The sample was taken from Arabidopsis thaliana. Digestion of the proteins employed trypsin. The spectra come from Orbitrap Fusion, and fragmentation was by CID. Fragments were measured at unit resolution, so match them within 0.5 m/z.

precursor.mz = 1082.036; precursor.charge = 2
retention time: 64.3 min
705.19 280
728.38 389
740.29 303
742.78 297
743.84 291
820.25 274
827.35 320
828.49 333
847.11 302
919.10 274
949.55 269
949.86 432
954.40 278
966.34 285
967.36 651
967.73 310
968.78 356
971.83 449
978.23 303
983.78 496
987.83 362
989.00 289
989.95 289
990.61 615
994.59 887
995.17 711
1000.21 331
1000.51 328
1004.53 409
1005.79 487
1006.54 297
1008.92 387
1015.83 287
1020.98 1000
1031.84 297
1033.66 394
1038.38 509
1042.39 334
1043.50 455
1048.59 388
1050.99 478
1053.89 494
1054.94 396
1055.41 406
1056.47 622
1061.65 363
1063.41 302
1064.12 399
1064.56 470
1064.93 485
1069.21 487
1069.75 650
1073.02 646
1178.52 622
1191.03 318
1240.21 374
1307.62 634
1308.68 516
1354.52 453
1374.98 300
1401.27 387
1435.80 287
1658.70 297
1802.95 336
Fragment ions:
- 820.25: y_7
- 994.59: y_9
- 1178.52: y_11
- 1307.62: y_12
- 1435.80: y_13
- 728.38: b_6
- 1056.47: b_9
- 967.36: b_8-H2O
- 1073.02: precursor-H2O++
- 1308.68: y_12 isotope
Leading candidate: EC(cam)PLDLKEAISSVC(cam)FAAPR
Match confidence: fairly high, 90%
Alternatives: none in contention
Elemental formula: C93H151N25O30S2
Theoretical neutral mass: 2162.0500 Da
Share of listed intensity explained: 21%
Backbone bonds with an ion: 6 of 18
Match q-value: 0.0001
Residues whose order the peaks leave open: E1-L6, V13-R19